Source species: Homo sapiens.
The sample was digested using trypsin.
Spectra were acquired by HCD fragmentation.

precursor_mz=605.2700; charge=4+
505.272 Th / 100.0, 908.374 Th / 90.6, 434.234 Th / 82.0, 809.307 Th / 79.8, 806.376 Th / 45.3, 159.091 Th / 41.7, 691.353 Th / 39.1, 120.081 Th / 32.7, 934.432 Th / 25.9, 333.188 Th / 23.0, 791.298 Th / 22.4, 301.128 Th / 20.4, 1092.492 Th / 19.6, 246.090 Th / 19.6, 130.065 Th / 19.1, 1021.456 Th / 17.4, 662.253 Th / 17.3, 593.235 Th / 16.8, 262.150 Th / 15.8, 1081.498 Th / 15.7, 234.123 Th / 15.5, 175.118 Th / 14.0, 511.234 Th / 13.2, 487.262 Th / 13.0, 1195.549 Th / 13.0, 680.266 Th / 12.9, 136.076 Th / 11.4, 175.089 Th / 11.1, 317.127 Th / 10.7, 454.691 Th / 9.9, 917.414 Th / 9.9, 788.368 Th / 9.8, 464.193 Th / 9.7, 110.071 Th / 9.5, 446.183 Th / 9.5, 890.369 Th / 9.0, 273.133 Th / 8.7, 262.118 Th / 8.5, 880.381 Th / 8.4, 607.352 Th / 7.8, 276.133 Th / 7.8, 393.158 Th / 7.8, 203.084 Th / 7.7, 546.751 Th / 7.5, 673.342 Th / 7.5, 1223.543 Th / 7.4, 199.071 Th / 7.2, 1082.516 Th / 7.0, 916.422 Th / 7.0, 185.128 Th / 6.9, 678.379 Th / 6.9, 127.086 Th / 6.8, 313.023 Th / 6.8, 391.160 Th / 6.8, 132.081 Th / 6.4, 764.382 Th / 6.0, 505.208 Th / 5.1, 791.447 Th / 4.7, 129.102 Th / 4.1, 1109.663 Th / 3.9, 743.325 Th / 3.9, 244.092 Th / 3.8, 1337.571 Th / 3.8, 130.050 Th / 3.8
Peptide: HYYESEVLAMNFQDWATASR
Assignment confidence: 90%
Alternative assignments: -
Modifications: none | Formula: C108H152N28O34S | Precursor mass error: -9.8 ppm | Explained intensity: 91% | Species: Homo sapiens | Measured neutral mass: 2417.051 Da
Marked peaks:
175.12,y1
262.15,y2
333.19,y3
434.23,y4
505.27,y5
691.35,y6
806.38,y7
934.43,y8
1081.50,y9
1195.55,y10
301.13,b2
464.19,b3
593.24,b4
680.27,b5
809.31,b6
908.37,b7
454.69,b7^2+
1021.46,b8
511.23,b8^2+
1092.49,b9
546.75,b9^2+
1223.54,b10
1337.57,b11
487.26,y5-H2O
673.34,y6-H2O
788.37,y7-H2O
916.42,y8-H2O
917.41,y8-NH3
446.18,b3-H2O
662.25,b5-H2O
791.30,b6-H2O
890.37,b7-H2O
273.13,a2
880.38,a7
175.09,internal AM-CO
185.13,internal LA
203.08,internal AM
234.12,internal NF-CO
244.09,internal QD
246.09,internal MN
262.12,internal NF
276.13,internal FQ
317.13,internal AMN
391.16,internal FQD
393.16,internal MNF
110.07,Imm-H
120.08,Imm-F
136.08,Imm-Y
159.09,Imm-W